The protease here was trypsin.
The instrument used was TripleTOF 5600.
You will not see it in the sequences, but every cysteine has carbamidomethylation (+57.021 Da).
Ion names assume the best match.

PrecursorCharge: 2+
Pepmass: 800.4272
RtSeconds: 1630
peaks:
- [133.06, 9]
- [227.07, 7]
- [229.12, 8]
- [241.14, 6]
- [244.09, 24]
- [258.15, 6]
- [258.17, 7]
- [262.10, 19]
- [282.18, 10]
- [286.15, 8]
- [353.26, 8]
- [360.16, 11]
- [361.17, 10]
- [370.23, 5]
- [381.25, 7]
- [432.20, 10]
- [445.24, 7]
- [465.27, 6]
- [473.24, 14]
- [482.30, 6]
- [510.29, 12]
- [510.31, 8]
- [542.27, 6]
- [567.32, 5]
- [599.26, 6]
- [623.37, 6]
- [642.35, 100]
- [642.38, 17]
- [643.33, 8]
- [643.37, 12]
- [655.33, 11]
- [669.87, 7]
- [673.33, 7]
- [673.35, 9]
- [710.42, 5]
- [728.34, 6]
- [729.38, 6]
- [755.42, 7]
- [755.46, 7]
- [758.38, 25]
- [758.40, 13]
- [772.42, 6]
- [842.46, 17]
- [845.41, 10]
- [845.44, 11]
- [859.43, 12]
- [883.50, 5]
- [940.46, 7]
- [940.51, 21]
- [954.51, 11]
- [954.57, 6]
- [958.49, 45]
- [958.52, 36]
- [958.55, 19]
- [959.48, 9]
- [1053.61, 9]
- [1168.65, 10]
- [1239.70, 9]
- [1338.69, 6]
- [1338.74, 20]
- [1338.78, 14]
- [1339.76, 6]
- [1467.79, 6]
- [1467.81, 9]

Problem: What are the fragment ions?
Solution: 133.06 [y1 +N]; 262.10 [y2 +E]; 361.17 [y3 +V]; 432.20 [y4 +A]; 642.35 [y6 +PI]; 755.42 [y7 +L]; 842.46 [y8 +S]; 286.15 [b2 +WV]; 758.40 [b6]; 845.41 [b7 +S]; 958.49 [b8 +L]; 1168.65 [b10 +PI]; 1239.70 [b11 +A]; 1338.74 [b12 +V]; 1467.79 [b13 +E]; 244.09 [y2-H2O]; 940.51 [b8-H2O]; 258.15 [a2]; 229.12 [VE internal]; 282.18 [PIA internal]; 360.16 [PDF internal]; 381.25 [PIAV internal]; 473.24 [PDFL internal]; 510.29 [PIAVE internal]; 673.35 [PDFLSL internal]; 1339.76 [b12 iso1]

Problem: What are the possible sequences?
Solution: WVPDFLSLPIAVEN (prob. 0.99)

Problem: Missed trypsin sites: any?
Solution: No.